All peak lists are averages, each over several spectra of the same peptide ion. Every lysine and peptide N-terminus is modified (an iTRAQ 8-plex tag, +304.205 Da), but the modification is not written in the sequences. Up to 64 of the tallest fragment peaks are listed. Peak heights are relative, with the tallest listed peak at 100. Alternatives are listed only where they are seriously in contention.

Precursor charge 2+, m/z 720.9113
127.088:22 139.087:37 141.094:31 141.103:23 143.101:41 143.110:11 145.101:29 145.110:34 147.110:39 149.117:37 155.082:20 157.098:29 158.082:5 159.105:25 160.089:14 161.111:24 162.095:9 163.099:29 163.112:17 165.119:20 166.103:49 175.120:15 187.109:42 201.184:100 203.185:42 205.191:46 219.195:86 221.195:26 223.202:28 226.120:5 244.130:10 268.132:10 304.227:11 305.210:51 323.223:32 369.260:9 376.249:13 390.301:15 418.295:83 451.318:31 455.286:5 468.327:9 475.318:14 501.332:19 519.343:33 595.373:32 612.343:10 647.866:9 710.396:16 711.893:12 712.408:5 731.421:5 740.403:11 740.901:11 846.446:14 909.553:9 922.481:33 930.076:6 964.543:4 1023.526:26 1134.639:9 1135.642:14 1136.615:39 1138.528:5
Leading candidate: ITPDDGSK
Confidence: 99%
PTMs: only the fixed ones
Explained intensity: 23%
Order not shown by the fragments: P3-D4, G6-S7
Annotation: 451.32: y1; 595.37: y3; 710.40: y4; 922.48: y6; 1023.53: y7; 418.30: b1; 519.34: b2; 731.42: b4; 846.45: b5; 501.33: b2-H2O; 390.30: a1; 305.21: intact tag

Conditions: The specimen is from Escherichia coli. MS/MS fragmentation: HCD.